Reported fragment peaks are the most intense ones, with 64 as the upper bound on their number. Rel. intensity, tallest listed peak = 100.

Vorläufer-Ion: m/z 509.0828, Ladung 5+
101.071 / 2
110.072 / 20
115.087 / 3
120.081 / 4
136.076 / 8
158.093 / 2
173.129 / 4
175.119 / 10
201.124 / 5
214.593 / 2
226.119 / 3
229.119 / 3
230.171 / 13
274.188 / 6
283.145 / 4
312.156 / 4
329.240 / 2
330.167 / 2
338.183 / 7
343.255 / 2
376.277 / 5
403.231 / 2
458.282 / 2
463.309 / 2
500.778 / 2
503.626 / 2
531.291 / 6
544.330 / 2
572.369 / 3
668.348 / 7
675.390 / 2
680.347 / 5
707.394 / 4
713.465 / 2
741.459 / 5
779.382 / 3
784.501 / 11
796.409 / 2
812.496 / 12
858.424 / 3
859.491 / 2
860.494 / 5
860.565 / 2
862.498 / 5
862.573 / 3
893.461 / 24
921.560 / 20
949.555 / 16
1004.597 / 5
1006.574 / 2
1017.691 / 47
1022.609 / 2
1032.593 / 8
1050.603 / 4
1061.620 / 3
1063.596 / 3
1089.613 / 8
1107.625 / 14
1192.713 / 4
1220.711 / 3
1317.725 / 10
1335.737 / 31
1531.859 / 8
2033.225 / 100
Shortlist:
1. [+229.1629]-RLQNAHTGLDLTVPQHQEVR [0.99]
Modifications: a TMT 6/10/11-plex tag on the N-terminus
Molecular formula: C106[13C]4H182N35[15N]O33
Calculated monoisotopic mass: 2540.3775 Da
Precursor mass error: +0.1 ppm
Explained intensity: 50%
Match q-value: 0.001
Protein: HCLS1-binding protein 3 (HS1BP3, Q53T59)
Protein positions: 12-31
Species: Homo sapiens
Neutral mass: 2540.378 Da
Order not fixed by the main ion series: R1-N4, L11-V13
Peak identities: {"y1": 175.12, "y2": 274.19, "y3": 403.23, "y4": 531.29, "y5": 668.35, "y6": 796.41, "y7": 893.46, "b4": 741.46, "b5": 812.50, "b6": 949.56, "b7": 1050.60, "b8": 1107.63, "b9": 1220.71, "b10": 1335.74, "y1-17": 158.09, "y6-17": 779.38, "b7-18": 1032.59, "b8-18": 1089.61, "b10-18": 1317.73, "b12-18": 1531.86, "a4": 713.47, "a5": 784.50, "a6": 921.56, "a7": 1022.61, "a9": 1192.71, "int. DLT-18": 312.16, "int. DLT": 330.17, "immonium Q": 101.07, "immonium H": 110.07, "tag ion": 230.17}

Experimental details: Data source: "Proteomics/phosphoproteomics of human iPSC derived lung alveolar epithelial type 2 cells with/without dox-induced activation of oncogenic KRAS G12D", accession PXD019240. The sample was taken from Homo sapiens. Sample conditions: strain: iPSC line with NKX2-1 GFP and SFTPC tdTomato reporters; material: iPSC-derived alveolar epithelial type 2 cells; genotype: doxycycline-inducible KRAS G12D in AAVS1; extract: whole proteome; tmt mix: doxycycline vs vehicle. Proteolysis was carried out with trypsin. Mass spectrometer: Q Exactive HF-X. The peak lists were processed by MaxQuant, which moves fragments of known charge to their 1+ m/z.